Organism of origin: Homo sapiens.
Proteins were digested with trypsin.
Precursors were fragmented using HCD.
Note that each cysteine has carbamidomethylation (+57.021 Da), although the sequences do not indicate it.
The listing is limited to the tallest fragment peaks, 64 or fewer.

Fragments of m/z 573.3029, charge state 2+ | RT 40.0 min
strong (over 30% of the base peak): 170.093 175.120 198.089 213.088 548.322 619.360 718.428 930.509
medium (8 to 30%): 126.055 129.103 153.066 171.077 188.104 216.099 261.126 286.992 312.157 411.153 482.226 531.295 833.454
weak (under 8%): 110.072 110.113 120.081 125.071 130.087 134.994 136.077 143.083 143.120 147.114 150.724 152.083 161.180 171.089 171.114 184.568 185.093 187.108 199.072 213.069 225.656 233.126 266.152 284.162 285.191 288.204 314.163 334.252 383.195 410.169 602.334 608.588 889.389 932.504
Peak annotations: 175.120 -> y1+, 288.204 -> y2+, 548.322 -> y4+, 619.360 -> y5+, 718.428 -> y6+, 833.454 -> y7+, 930.509 -> y8+, 216.099 -> b2+, 531.295 -> y4-NH3+, 602.334 -> y5-NH3+, 198.089 -> b2-H2O+, 199.072 -> b2-NH3+, 410.169 -> b4-H2O+, 411.153 -> b4-NH3+, 188.104 -> a2+, 143.120 -> VA-CO internal, 171.114 -> VA internal, 185.093 -> SP internal, 213.088 -> PD internal, 261.126 -> PY internal, 312.157 -> PDV internal, 383.195 -> PDVA internal, 136.077 -> Y immonium
Ranked matches:
* QSPDVAPYLR	firm, 99%
Theoretical neutral mass: 1144.5877 Da
Precursor mass error: +3.1 ppm
Intensity explained: 74%
Bond coverage: 7 of 9
Source protein: Rho GTPase-activating protein SYDE1 (SYDE1, Q6ZW31)
Protein positions: 608-617
Protein's organism: Homo sapiens
Observed mass: 1144.591 Da
Order not fixed by the main ion series: Q1-S2, P7-Y8